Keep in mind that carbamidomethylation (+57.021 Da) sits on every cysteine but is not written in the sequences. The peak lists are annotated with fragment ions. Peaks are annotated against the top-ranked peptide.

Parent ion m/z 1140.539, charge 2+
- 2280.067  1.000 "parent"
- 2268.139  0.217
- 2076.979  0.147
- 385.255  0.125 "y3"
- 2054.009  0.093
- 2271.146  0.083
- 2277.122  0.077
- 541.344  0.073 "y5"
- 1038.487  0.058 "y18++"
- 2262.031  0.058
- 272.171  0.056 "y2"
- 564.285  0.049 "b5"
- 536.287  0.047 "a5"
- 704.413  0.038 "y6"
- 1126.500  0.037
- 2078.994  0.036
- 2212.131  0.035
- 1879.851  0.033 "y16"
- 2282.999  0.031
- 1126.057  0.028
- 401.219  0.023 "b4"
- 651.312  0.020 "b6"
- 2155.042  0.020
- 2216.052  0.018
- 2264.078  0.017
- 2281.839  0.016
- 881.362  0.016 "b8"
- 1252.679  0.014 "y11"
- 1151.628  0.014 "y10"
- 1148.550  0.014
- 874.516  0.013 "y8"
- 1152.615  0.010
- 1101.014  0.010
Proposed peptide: GFPVYSDDM[+15.9949]TYNGLYGVLPR [0.99]
Modifications: oxidation on M9 | Elemental formula: C104H150N24O32S | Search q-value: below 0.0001 | From protein: TonB-dependent receptor (CCNA_03023, A0A0H3CAJ6) | Stretches of unproven order: G1-F2, P3-V4, Y11-N12, G13-L14, G16-V17, P19-R20

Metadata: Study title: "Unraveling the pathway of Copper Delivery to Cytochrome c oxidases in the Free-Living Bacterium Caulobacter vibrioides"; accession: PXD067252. The biological source of the sample is Caulobacter vibrioides NA1000. Digestion enzyme: trypsin. Mass spectrometer used: timsTOF Pro.